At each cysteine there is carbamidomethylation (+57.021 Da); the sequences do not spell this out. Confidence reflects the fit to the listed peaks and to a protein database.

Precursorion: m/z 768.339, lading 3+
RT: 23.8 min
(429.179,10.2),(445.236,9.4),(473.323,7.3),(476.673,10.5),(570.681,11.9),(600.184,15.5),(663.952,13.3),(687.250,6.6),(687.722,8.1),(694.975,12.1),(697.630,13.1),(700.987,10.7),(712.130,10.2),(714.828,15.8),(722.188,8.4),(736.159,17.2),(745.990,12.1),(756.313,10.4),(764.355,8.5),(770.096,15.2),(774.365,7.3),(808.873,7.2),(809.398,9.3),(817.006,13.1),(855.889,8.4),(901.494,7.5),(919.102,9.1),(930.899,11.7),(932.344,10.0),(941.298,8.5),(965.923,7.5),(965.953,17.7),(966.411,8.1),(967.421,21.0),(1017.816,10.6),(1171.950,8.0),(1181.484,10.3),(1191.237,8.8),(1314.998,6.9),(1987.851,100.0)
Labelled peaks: 473.323 [y4+], 901.494 [y8+], 808.873 [y15++], 965.923 [y17++ +AY[+79.9663]], 1987.851 [y18+ +G], 700.987 [y19+++ +L], 687.250 [b6+], 764.355 [y14-H2O++], 429.179 [internal QDAN]
Matches:
1) DSLGAY[+79.9663]ASQDANEQGQDLGKR [moderate]
2) DSLGAYAS[+79.9663]QDANEQGQDLGKR [very low]
Protein match: 182 kDa tankyrase-1-binding protein (TNKS1BP1, Q9C0C2) | Residues: 892-912

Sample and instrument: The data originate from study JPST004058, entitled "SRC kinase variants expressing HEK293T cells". Sampled organism(s): Homo sapiens. Sample details: strain: HEK293T; material: cell lysate; extract: TiO2 phosphopeptide enrichment. The digest was prepared with trypsin.